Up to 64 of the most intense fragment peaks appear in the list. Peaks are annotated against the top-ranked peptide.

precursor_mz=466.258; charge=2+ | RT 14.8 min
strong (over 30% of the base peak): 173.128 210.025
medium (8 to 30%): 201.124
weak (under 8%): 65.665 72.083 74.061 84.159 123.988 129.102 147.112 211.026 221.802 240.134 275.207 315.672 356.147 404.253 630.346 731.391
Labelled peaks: V immonium 72.083; a1 74.061; y1-H2O 129.102; y1 147.112; a2 173.128; b2 201.124; y2 275.207; y5++ 315.672; internal PEE 356.147; y3 404.253; y5 630.346; y6 731.391
Best candidate: TVTPEEKK
Confidence: 0.99
Modified residues: none
Elemental formula: C40H70N10O15
Monoisotopic mass: 930.5022 Da
Explained intensity: 48%
Backbone bonds with an ion: 5 of 7
From protein: Aldehyde-alcohol dehydrogenase (adhE, A0A0H2ZM56)
Location: 6-13
Precursor neutral mass: 930.501 Da
Order not shown by the fragments: T1-V2, P4-E5

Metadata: Species in the dataset: Streptococcus pneumoniae TIGR4 and Streptococcus pneumoniae D39. Conditions of this sample: strain: D39; genotype: wild type; material: cell lysate; extract: size-exclusion fractions 4-5, >10 kDa, SDS-PAGE band. The sample was digested using trypsin. These spectra were measured on Q Exactive HF.